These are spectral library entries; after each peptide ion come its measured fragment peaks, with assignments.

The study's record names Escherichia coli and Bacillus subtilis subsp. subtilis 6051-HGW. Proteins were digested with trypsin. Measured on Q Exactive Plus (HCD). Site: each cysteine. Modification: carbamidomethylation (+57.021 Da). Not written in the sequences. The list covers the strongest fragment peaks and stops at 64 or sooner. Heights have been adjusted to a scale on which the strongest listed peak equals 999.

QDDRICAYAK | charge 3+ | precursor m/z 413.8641
(86.097;999) <immonium L/I>
(96.774;68)
(96.780;64)
(101.071;288) <a1>
(104.053;68)
(120.081;525)
(127.051;46)
(129.066;267)
(129.102;474) <y1-H2O>
(129.138;36)
(130.086;308) <y1-NH3>
(136.076;488) <immonium Y>
(147.113;581) <y1>
(157.133;269)
(173.056;62)
(175.120;83)
(177.102;685)
(182.527;38)
(187.071;45)
(189.087;36)
(205.098;57)
(217.083;36)
(218.150;159) <y2>
(220.502;37)
(231.062;39)
(242.002;35)
(247.075;77)
(249.160;74)
(258.145;189)
(276.155;72)
(288.084;144)
(303.212;58)
(333.143;60)
(341.112;49) <b3-H2O>
(345.179;48)
(363.187;591) <y6^2>
(385.670;37) <b6-H2O^2>
(388.255;74)
(405.213;52)
(441.234;153) <y7^2>
(447.193;48)
(459.292;169)
(476.270;222)
(480.255;52)
(498.749;200) <y8^2>
(511.710;40)
(547.311;315)
(552.202;58)
(552.278;135)
(556.263;73) <y9^2>
(567.254;50)
(575.767;203)
(579.322;43)
(580.198;543)
(580.327;53)
(584.776;615)
(622.357;369)
(665.284;218)
(693.280;219)
(717.409;58)
(736.322;73)
(764.315;82)
(788.455;42)
(810.423;145)
Reliability: very strong, 99%

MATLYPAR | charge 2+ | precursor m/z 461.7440
(69.071;26)
(70.066;42) <immonium P>
(72.082;72)
(74.061;28) <immonium T>
(84.045;11)
(84.081;32)
(86.097;306) <immonium L/I>
(87.056;51)
(96.776;32)
(104.053;86) <immonium M>
(120.081;151)
(129.103;55)
(130.069;29)
(130.086;33)
(136.076;13) <immonium Y>
(143.118;12)
(147.113;32)
(157.134;10)
(162.091;66)
(171.113;11)
(175.090;81) <a2>
(175.119;22) <y1>
(181.098;30)
(185.165;134)
(187.144;53)
(197.129;10)
(199.108;22)
(203.084;42) <b2>
(205.097;13)
(207.113;999)
(213.160;26)
(215.140;22)
(230.077;12)
(235.108;105)
(248.160;64)
(286.123;29) <b3-H2O>
(292.129;116)
(294.181;22)
(297.156;35)
(304.133;32) <b3>
(309.156;26)
(315.167;23)
(326.183;10) <y3-NH3>
(327.167;24)
(343.208;75) <y3>
(361.244;24)
(371.212;11)
(386.203;11)
(387.218;11) <y7-H2O^2>
(412.259;11)
(422.239;49)
(440.250;29)
(506.272;121) <y4>
(516.274;39)
(559.345;143)
(585.827;13)
(619.358;27) <y5>
(644.370;11)
(687.404;180)
(720.403;33) <y6>
Reliability: very strong, 99%

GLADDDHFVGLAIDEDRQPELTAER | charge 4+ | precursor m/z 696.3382
(197.129;36)
(211.181;31)
(227.103;30) <int(PE)>
(229.119;32) <int(ID)>
(242.150;77) <b3>
(253.094;39) <int(DH)>
(285.135;32) <int(HF)>
(368.122;34) <int(DDH)>
(375.201;49) <y3>
(408.219;41) <y7^2>
(471.722;59)
(476.248;111) <y4>
(483.148;39) <int(DDDH)>
(515.191;30) <int(DDHF)>
(526.190;110)
(550.298;290) <y9^2>
(554.185;138)
(556.773;92)
(570.768;35) <b11^2>
(589.332;171) <y5>
(607.811;262) <y10^2>
(630.212;47)
(663.325;66) <y11-H2O^2>
(672.332;453) <y11^2>
(673.255;31)
(673.356;45)
(701.253;194)
(720.846;43) <y12-H2O^2>
(721.334;52) <y12-NH3^2>
(724.288;49) <b7>
(729.846;931) <y12^2>
(732.706;100) <y19^3>
(771.050;72) <y20^3>
(772.324;37)
(786.390;565) <y13^2>
(800.320;129)
(809.399;59) <y21^3>
(813.406;31)
(815.427;126) <y7>
(821.906;510) <y14^2>
(828.395;32)
(843.368;30)
(847.733;158) <y22^3>
(857.341;65)
(865.408;91)
(870.372;30)
(871.414;999) <y23^3>
(878.446;59) <y15^2>
(878.953;75) <y15^2 isotope>
(899.401;40)
(906.960;627) <y16^2>
(922.938;61)
(942.430;36) <a9>
(943.473;48)
(956.495;380) <y17^2>
(970.426;148) <b9>
(983.450;29)
(1027.450;231) <b10>
(1030.029;322) <y18^2>
(1041.464;53)
(1097.522;30)
(1098.503;66)
(1140.533;142) <b11>
(1211.571;205) <b12>
Reliability: very strong, 99%

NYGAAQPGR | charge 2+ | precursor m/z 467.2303
(67.601;72)
(72.081;103)
(72.949;73)
(84.081;117)
(85.040;94)
(86.097;365)
(87.228;70)
(88.040;326)
(96.776;439)
(98.817;68)
(129.103;468)
(130.803;72)
(136.075;708) <immonium Y>
(137.656;81)
(146.061;84)
(158.791;84)
(159.513;78)
(171.149;161)
(175.119;95) <y1>
(191.083;76)
(233.091;83)
(237.690;71)
(247.023;84)
(250.118;999) <a2>
(272.171;87)
(278.114;172) <b2>
(288.203;149)
(329.195;324) <y3>
(335.135;127) <b3>
(528.288;286) <y5>
(555.309;98)
(590.299;119)
(599.325;110) <y6>
(656.349;912) <y7>
(752.131;99)
Reliability: very strong, 99%